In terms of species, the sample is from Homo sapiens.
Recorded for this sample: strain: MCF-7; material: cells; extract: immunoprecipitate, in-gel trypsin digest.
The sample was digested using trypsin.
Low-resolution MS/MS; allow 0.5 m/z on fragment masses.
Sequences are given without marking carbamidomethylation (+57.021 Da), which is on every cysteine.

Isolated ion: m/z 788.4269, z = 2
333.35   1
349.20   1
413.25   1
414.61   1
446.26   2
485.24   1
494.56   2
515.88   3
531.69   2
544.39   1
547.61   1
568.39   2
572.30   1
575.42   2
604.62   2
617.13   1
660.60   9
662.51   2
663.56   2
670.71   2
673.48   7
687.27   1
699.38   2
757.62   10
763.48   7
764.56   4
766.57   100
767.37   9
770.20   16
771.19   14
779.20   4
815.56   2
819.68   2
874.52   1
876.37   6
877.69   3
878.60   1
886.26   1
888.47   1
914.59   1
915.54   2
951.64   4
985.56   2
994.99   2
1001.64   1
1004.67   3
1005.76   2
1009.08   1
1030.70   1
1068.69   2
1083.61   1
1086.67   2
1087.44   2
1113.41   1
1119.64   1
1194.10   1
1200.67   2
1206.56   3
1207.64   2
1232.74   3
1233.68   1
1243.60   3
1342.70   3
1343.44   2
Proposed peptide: [Delta:H(2)C(2)]-TEISDKITSELVSK
Certainty: medium, 70%
Lower-ranked matches: n/a
Observed mass: 1574.839 Da
Assigned peaks: y5 575.42, y12²⁺ 660.60, y6 662.51, y7 763.48, y7+i 764.56, y8 876.37, y9 1004.67, y9+i 1005.76, y11 1206.56, y11+i 1207.64, b11 1243.60, b12 1342.70